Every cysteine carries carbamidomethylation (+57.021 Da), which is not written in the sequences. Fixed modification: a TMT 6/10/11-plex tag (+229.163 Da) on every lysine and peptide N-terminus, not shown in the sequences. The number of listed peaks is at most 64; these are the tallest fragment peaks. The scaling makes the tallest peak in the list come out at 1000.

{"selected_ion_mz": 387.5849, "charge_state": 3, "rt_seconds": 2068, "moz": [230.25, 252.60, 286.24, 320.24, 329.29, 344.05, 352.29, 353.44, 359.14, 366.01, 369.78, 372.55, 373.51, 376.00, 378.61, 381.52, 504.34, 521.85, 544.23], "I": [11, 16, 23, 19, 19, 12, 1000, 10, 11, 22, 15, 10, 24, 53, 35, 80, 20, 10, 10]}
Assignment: VAGSLQK
P(correct): 98%
Runners-up: n/a
Modifications: only the fixed ones
Monoisotopic mass: 1159.7331 Da
Precursor error: -0.2 ppm
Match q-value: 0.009
Taxon: Mus musculus
Stretches of unproven order: V1-G3, S4-L5, Q6-K7
Fragment matches: y2 +QK 504.34; y4(2+) +SL 352.29

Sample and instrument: This one is from Mus musculus. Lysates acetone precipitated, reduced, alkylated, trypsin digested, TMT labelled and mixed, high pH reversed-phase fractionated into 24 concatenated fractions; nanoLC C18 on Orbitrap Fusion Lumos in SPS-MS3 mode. Peptides were generated by digestion with trypsin. Precursor fragmentation: CID. Fragment masses are of low resolution, good to about 0.5 m/z.